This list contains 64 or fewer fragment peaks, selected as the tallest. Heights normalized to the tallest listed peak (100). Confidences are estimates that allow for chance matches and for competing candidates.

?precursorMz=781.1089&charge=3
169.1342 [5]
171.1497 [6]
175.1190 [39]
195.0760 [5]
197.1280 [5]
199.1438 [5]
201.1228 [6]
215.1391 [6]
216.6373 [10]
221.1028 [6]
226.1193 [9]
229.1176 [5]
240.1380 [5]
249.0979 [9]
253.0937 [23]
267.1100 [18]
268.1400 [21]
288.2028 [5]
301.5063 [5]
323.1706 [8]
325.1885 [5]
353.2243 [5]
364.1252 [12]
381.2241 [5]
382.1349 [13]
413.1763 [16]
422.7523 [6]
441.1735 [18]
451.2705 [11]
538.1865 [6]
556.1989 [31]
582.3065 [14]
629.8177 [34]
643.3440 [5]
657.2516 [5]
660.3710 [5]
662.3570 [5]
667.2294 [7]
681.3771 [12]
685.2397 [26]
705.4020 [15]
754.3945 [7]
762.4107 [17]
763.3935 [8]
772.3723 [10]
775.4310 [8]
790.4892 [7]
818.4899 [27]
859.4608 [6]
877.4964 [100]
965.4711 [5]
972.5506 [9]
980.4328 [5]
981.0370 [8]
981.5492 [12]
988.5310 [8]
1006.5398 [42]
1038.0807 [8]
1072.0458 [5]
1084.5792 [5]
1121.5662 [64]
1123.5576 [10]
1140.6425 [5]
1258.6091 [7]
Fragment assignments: 175.1190 -> y1, 216.6373 -> y3++, 226.1193 -> int(PAG), 268.1400 -> b2, 323.1706 -> int(PGPA), 325.1885 -> int(PAGV), 353.2243 -> a3, 381.2241 -> b3, 422.7523 -> y7++, 643.3440 -> y5-NH3, 660.3710 -> y5, 705.4020 -> b7, 762.4107 -> y14++, 775.4310 -> parent-NH3+++, 790.4892 -> a8, 818.4899 -> b8, 972.5506 -> b10, 981.0370 -> y19++, 1084.5792 -> y9-H2O, 1140.6425 -> b12
First choice: (pyro)-QRIPAGVLPGPAVEEALVETRR (fairly high)
Calculated monoisotopic mass: 2340.2914 Da
Precursor mass error: +5.8 ppm
Share of listed intensity explained: 26%
Cleavages seen: 10 of 21
Order not fixed by the main ion series: Q1-R2, P4-V7, P9-G10, P11-A12, V13-E15, A16-L17, V18-E19, T20-R21

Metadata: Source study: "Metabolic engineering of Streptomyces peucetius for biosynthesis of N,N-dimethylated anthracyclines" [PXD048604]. The sample material stems from Streptomyces peucetius subsp. caesius. Digestion: trypsin. Fragment spectra were generated by HCD and measured on Q Exactive HF.